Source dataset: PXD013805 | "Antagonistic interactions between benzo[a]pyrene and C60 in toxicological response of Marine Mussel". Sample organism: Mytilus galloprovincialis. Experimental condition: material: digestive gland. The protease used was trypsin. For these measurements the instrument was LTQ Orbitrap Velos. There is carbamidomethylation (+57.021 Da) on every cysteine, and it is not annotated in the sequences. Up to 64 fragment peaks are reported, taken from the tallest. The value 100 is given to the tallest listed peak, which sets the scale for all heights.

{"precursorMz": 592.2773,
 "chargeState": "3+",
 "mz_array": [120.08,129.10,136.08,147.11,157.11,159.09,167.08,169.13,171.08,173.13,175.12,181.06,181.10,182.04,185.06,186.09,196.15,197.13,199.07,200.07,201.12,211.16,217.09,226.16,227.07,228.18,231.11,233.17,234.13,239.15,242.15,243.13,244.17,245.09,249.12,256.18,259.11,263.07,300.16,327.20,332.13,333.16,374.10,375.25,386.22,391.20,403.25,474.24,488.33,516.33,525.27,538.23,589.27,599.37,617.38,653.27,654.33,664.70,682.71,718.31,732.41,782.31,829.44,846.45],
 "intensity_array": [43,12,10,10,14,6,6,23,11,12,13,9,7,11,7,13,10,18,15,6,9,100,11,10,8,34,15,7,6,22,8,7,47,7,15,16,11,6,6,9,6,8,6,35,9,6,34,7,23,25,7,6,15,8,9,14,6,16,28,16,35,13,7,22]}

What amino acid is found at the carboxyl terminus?
Lysine, i.e. K.

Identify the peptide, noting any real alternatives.
RVFITDNFEDM(+15.99)M(+15.99)PK
Estimated confidence: 99%
Close rivals: none

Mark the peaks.
b2-NH3++ (120.08) | y1-H2O (129.10) | y1 (147.11) | y2-H2O (226.16) | a2 (228.18) | b2-NH3 (239.15) | y2 (244.17) | b2 (256.18) | y3-CH4SO (327.20) | a3 (375.25) | b3-NH3 (386.22) | y3 (391.20) | b3 (403.25) | y4-CH4SO (474.24) | a4 (488.33) | b4 (516.33) | y4 (538.23) | y5-CH4SO (589.27) | b5-H2O (599.37) | b5 (617.38) | y5 (653.27) | y6-CH4SO (718.31) | b6 (732.41) | y6 (782.31) | b7 (846.45)

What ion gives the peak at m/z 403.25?
m/z 403.25 is labelled b3, which refers to the first 3 residues (RVF), charge 1+.

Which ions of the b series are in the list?
b2, b3, b4, b5, b6 and b7.